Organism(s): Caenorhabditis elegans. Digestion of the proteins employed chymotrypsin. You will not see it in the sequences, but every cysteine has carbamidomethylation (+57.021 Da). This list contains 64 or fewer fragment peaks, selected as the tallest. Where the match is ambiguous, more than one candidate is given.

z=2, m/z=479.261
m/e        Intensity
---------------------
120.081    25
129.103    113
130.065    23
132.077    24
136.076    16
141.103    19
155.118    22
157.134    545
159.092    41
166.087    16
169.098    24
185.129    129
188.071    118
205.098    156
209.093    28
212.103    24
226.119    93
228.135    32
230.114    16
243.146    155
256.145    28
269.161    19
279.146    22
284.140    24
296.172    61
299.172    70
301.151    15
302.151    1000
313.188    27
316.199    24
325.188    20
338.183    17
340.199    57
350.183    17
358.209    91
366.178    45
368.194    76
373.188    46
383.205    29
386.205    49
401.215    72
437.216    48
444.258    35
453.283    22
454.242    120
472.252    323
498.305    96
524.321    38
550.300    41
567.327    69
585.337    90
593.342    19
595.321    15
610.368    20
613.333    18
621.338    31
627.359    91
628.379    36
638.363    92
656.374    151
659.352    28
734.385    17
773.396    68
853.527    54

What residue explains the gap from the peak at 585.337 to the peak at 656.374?
Observed difference: 71.037. Matching residue: alanine (A). Residue mass: 71.037.

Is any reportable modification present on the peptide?
Modifications to report: none.

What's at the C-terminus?
Tryptophan, W.

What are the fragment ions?
205.098 (y1 +W), 302.151 (y2 +P), 373.188 (y3 +A), 659.352 (y6 +KAS), 773.396 (y7 +N), 185.129 (b2 +AI), 299.172 (b3 +N), 498.305 (b5 +KA), 585.337 (b6 +S), 656.374 (b7 +A), 284.140 (y2-H2O), 567.327 (b6-H2O), 638.363 (b7-H2O), 157.134 (a2), 628.379 (a7), 141.103 (int AP-CO), 169.098 (int AP), 212.103 (int ASA-H2O), 228.135 (int IN), 230.114 (int ASA), 243.146 (int NK), 358.209 (int KASA), 401.215 (int NKAS), 159.092 (Imm-W)

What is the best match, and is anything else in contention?
- AINKASAPW	99%

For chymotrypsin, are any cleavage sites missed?
Missed cleavages: none.

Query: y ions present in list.
y1, y2, y3, y6 and y7.

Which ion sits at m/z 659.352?
The signal at m/z 659.352 corresponds to y6, namely the last 6 residues (KASAPW), charge 1+.